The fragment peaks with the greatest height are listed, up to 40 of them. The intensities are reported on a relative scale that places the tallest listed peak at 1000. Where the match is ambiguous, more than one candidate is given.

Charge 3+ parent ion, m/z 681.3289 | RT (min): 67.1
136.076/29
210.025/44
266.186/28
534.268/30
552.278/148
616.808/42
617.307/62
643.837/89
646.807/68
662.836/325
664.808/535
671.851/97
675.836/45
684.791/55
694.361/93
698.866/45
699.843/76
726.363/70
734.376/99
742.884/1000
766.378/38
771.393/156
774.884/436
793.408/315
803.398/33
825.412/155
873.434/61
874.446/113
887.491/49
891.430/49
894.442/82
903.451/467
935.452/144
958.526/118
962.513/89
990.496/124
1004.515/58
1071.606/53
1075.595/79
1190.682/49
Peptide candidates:
- ATGYTPTGSM(+15.99)TEAQWLRR	strong
PTMs: oxidation on M10
Calculated monoisotopic mass: 2040.9687 Da
Intensity explained: 53%
Bonds covered: 6 of 17
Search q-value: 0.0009
Protein match: Ubiquinol oxidase (AOX1, O65000)
Position in protein: 166-183
Protein's organism: Chlamydomonas reinhardtii
Measured neutral mass: 2040.965 Da
Assigned peaks:
m/z 136.076: immonium Y
m/z 643.837: y11-CH4SO++
m/z 675.836: y11++
m/z 694.361: y12-CH4SO++
m/z 726.363: y12++
m/z 742.884: y13-CH4SO++
m/z 766.378: y13-NH3++
m/z 774.884: y13++
m/z 793.408: y14-CH4SO++
m/z 825.412: y14++
m/z 903.451: y16-CH4SO++
m/z 935.452: y16++
m/z 958.526: y7

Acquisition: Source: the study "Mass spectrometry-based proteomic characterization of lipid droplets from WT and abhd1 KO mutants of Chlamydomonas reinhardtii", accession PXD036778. Taxonomy: Chlamydomonas reinhardtii. Lipid droplets isolated by sucrose gradient flotation from French-press lysed N-starved cells, detergent and salt washed, trypsin digested, nanoLC-MS/MS on Q Exactive HF, label-free. Sample conditions: material: isolated lipid droplets; treatment: nitrogen starvation; genotype: abhd1-1 knockout. Protease: trypsin. The data come from Q Exactive HF.